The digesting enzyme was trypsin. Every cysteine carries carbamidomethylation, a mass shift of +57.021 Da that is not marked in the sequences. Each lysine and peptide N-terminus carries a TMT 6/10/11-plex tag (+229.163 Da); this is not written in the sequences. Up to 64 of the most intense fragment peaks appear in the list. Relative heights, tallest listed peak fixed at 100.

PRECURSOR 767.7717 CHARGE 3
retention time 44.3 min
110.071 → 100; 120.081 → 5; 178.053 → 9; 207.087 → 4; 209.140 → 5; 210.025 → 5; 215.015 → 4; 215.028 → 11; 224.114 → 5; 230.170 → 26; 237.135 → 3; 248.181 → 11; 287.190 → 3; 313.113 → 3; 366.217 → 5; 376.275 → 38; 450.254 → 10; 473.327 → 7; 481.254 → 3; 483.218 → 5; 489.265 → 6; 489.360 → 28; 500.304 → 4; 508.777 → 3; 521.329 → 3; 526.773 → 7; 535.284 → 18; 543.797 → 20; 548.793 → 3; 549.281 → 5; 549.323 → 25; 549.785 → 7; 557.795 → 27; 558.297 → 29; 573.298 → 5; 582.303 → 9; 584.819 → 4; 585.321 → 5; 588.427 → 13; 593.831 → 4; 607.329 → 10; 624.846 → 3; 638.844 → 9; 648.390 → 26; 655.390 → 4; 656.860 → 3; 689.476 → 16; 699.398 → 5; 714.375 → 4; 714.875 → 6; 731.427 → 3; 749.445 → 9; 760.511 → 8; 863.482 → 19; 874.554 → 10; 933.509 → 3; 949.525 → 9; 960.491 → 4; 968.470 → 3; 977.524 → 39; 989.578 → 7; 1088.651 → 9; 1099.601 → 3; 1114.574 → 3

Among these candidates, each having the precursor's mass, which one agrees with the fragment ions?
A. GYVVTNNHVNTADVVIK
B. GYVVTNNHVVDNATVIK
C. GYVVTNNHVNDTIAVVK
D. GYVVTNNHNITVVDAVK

B
Matches (b and y ions) = 15 for A, 20 for B, 12 for C and 10 for D.

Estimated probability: 0.99
Matched peaks: 110.071 is H immonium, 209.140 is internal HV-CO, 230.170 is intact tag, 237.135 is internal HV, 287.190 is b1, 376.275 is y1, 450.254 is b2, 489.360 is y2, 521.329 is a3, 548.793 is b8-H2O++, 549.281 is b8-NH3++, 549.323 is b3, 557.795 is b8++, 558.297 is b8++ iso1, 588.427 is y3, 607.329 is b9++, 648.390 is b4, 656.860 is b10++, 689.476 is y4, 714.375 is b11++, 714.875 is b11++ iso1, 731.427 is b5-H2O, 749.445 is b5, 760.511 is y5, 863.482 is b6, 874.554 is y6, 949.525 is a7, 960.491 is b7-NH3, 977.524 is b7, 989.578 is y7, 1088.651 is y8, 1114.574 is b8